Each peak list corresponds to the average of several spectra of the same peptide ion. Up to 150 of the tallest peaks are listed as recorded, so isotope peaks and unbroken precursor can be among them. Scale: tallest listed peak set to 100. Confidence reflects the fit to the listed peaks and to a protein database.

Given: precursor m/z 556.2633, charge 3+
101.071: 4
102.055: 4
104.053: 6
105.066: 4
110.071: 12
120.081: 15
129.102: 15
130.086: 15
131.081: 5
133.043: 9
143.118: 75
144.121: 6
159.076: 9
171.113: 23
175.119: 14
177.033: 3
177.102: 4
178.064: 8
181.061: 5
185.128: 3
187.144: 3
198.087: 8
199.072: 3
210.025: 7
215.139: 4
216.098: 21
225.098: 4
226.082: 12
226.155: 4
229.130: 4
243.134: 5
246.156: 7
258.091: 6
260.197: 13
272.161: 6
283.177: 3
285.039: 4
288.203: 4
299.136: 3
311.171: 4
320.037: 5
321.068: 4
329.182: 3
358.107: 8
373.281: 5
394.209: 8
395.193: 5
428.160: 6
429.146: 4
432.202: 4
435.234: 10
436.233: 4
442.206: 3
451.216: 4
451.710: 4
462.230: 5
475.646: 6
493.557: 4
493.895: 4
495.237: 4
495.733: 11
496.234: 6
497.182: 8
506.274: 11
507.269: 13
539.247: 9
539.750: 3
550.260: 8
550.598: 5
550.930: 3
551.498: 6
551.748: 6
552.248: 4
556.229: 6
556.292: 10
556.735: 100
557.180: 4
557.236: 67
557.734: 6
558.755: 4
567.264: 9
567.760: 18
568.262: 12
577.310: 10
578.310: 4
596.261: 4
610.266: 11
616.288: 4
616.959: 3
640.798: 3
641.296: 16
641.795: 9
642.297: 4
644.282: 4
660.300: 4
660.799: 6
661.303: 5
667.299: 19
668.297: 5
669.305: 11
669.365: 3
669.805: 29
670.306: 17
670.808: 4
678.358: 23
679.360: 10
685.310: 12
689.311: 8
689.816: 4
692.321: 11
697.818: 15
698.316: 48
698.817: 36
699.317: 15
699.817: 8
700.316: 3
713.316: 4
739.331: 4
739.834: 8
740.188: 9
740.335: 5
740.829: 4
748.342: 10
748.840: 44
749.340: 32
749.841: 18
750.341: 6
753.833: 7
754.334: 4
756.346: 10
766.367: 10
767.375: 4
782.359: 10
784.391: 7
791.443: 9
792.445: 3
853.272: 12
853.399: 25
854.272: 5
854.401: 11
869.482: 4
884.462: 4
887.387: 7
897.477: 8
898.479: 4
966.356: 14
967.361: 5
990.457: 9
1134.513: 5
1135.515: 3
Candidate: GLTGGFGSHSVC[+57.0215]GGFRA
Match confidence: 99%
Elemental formula: C71H107N23O22S; Bonds covered: 12 of 16
Labelled peaks: 110.071 Imm-H; 120.081 Imm-F; 131.081 int. TG-28; 133.043 Imm-C(cam); 143.118 a2; 144.121 a2 isotope; 159.076 int. TG; 171.113 b2; 187.144 int. LT-28; 198.087 int. TGG-18; 215.139 int. LT; 216.098 int. TGG; 225.098 int. SH; 229.130 y2-17; 246.156 y2; 272.161 b3; 311.171 b4-18; 329.182 b4; 442.206 b10-18^2; 451.216 b10^2; 451.710 b10^2 isotope; 495.733 y9^2; 496.234 y9^2 isotope; 507.269 y5; 539.247 y10^2; 539.750 y10^2 isotope; 550.260 prec-18^3; 550.598 prec-18^3 isotope; 550.930 prec-18^3 2nd isotope; 558.755 y11-18^2; 567.760 y11^2; 568.262 y11^2 isotope; 641.296 y12^2; 641.795 y12^2 isotope; 642.297 y12^2 2nd isotope; 660.799 y13-18^2; 661.303 y13-18^2 isotope; 667.299 y6; 668.297 y6 isotope; 669.805 y13^2; 670.306 y13^2 isotope; 670.808 y13^2 2nd isotope; 689.311 y14-18^2; 689.816 y14-18^2 isotope; 698.316 y14^2; 698.817 y14^2 isotope; 699.317 y14^2 2nd isotope; 699.817 y14^2 3rd isotope; 739.834 y15-18^2; 740.335 y15-18^2 isotope; 740.829 y15-18^2 2nd isotope; 748.840 y15^2; 749.340 y15^2 isotope; 749.841 y15^2 2nd isotope; 750.341 y15^2 3rd isotope; 766.367 y7; 767.375 y7 isotope; 853.399 y8; 854.401 y8 isotope; 990.457 y9; 1134.513 y11; 1135.515 y11 isotope

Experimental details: This one is from Homo sapiens. Fragmentation method: HCD.